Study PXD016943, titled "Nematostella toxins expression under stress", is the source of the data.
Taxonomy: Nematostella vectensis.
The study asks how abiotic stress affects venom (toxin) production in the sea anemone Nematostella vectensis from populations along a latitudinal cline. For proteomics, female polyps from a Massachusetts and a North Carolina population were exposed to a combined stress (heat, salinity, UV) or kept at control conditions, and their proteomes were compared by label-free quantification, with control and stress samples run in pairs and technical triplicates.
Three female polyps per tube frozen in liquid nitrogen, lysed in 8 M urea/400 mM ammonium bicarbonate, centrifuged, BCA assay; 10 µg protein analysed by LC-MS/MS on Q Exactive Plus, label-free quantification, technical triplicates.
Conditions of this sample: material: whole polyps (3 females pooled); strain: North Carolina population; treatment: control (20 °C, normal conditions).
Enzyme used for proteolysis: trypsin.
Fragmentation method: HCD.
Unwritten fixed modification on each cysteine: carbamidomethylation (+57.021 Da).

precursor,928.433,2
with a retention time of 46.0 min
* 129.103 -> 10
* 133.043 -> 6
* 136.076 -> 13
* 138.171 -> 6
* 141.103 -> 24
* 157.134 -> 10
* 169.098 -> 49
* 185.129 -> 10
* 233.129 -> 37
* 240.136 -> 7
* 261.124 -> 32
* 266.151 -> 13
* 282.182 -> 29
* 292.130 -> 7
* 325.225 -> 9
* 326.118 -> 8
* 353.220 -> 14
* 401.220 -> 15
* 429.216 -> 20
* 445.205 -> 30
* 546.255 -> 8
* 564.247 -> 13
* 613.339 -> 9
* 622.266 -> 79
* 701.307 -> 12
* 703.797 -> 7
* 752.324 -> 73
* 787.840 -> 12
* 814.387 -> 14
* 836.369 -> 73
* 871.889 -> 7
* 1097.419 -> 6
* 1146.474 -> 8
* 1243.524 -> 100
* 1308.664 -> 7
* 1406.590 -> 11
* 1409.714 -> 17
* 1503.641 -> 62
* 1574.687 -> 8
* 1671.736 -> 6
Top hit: LAPAPYPGCDLHCQEK (prob. 99%)
Mods: only the fixed ones; Elemental formula: C80H122N22O25S2; Bond coverage: 10 of 15; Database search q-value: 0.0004
Peak identities: 129.103 y1-H2O+ | 133.043 C(cam) immonium | 136.076 Y immonium | 141.103 internal AP-CO | 157.134 a2+ | 169.098 internal AP | 185.129 b2+ | 233.129 internal PY-CO | 240.136 internal APA | 261.124 internal PY | 266.151 internal PAP | 282.182 b3+ | 325.225 a4+ | 353.220 b4+ | 429.216 internal PAPY | 564.247 y4+ | 613.339 b6+ | 622.266 y10++ | 701.307 y5+ | 703.797 y11++ | 752.324 y12++ | 787.840 y13++ | 814.387 y6+ | 836.369 y14++ | 871.889 y15++ | 1146.474 y9+ | 1243.524 y10+ | 1406.590 y11+ | 1503.641 y12+ | 1574.687 y13+ | 1671.736 y14+